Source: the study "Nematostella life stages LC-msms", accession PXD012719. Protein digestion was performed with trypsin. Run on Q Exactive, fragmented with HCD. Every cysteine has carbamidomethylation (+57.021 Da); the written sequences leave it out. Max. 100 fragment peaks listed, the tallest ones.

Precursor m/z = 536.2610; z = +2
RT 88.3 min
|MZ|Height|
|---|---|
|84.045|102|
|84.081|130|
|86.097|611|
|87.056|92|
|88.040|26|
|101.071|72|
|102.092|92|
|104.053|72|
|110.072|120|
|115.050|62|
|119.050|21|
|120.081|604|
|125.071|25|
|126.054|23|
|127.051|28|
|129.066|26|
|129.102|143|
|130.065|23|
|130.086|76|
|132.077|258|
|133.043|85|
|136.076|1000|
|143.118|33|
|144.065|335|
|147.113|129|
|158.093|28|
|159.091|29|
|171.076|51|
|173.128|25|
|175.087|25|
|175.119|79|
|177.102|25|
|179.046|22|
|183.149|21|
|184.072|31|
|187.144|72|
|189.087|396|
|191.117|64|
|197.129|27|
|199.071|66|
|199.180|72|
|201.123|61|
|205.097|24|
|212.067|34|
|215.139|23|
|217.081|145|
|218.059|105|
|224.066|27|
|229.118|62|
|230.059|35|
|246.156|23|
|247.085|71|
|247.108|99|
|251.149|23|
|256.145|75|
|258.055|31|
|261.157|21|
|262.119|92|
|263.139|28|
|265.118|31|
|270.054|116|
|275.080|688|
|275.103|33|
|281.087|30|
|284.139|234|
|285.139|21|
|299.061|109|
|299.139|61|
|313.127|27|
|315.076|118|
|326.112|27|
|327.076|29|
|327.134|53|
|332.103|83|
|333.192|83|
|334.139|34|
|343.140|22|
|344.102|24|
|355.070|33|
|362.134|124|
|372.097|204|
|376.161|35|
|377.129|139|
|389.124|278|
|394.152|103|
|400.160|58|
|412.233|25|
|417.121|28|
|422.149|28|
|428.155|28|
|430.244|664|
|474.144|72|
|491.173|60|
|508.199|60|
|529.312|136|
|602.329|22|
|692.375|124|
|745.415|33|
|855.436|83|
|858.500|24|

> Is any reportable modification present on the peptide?
No, nothing to report.

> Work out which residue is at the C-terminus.
K (lysine).

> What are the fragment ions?
84.081: immonium K-NH3, 88.040: a1+, 129.102: y1-H2O+, 130.086: y1-NH3+, 136.076: immonium Y, 147.113: y1+, 159.091: immonium W, 189.087: a2+, 199.071: b2-H2O+, 217.081: b2+, 333.192: y2+, 362.134: b3-H2O+, 412.233: y3-H2O+, 430.244: y3+, 529.312: y4+, 692.375: y5+, 855.436: y6+

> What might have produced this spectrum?
- DTYYVPWK [99%]

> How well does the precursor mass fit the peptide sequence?
Computed m/z 536.2609, giving +0.1 ppm error.

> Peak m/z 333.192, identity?
The peak at m/z 333.192 is assigned to y2+, which represents the last 2 residues (WK), charge 1+.

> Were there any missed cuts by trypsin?
None were missed.